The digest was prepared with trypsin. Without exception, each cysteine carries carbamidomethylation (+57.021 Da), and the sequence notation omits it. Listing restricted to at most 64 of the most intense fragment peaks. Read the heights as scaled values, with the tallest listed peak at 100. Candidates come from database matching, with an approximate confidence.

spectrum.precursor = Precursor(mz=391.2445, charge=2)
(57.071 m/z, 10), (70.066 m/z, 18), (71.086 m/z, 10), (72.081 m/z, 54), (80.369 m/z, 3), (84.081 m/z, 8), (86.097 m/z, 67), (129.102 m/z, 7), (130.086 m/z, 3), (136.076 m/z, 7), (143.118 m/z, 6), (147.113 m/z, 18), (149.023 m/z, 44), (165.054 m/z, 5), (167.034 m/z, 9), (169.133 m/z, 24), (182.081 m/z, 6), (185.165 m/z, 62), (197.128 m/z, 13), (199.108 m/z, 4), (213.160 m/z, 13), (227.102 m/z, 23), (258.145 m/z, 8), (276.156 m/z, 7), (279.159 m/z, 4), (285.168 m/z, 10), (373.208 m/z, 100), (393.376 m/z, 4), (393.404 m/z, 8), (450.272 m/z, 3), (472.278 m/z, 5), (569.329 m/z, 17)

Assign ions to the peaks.
P immonium (70.066); V immonium (72.081); K-NH3 immonium (84.081); L/I immonium (86.097); y1-H2O (129.102); y1-NH3 (130.086); y1 (147.113); internal-PV-CO (169.133); a2 (185.165); internal-PV (197.128); internal-PQ[Deamidated]-CO (199.108); b2 (213.160); internal-PQ[Deamidated] (227.102); y2-H2O (258.145); y2 (276.156); y5^2 (285.168); y3 (373.208); y4 (472.278); y5 (569.329)

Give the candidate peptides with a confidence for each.
VLPVPQ[Deamidated]K, probability 99%

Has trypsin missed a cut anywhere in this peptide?
The peptide contains none.

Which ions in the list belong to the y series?
y1, y2, y3, y4 and y5.

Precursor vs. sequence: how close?
The expected m/z is 391.2445, making the error -0.1 ppm.